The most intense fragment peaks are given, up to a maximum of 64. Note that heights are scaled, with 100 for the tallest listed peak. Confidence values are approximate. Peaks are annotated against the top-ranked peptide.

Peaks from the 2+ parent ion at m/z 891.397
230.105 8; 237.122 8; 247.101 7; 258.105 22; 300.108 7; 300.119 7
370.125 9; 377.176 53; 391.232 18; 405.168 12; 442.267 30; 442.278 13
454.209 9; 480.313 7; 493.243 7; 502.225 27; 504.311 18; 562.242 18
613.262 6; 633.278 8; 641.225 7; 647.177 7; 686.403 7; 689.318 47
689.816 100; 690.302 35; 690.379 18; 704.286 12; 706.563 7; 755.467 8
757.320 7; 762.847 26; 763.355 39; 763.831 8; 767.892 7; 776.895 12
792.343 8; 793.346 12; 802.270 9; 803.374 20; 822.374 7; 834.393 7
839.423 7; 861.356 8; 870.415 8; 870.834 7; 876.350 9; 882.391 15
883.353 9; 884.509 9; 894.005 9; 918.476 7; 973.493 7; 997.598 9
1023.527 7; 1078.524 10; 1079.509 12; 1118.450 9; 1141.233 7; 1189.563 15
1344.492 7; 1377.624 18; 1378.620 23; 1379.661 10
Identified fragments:
258.105,b3
377.176,a4
391.232,y3
405.168,b4
502.225,b5
504.311,y4
689.318,y12²⁺
690.379,y6
704.286,b7
762.847,y13²⁺
763.355,y13²⁺+i
882.391,precursor-H2O²⁺
1078.524,y9
1377.624,y12
1378.620,y12+i
Candidate sequences:
1. AADFPSDWSDGEIMLK, 90%
Modified residues: none; Calculated mass: 1780.7978 Da; Backbone bonds with an ion: 7 of 15; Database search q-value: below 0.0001; Neutral mass: 1780.779 Da; Order not fixed by the main ion series: A1-D3, S6-D7, W8-D10, G11-E12, M14-K16

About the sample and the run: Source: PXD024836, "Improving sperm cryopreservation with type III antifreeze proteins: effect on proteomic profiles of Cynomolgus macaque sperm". The proteins underwent trypsin digestion. Mass spectrometer used: timsTOF Pro.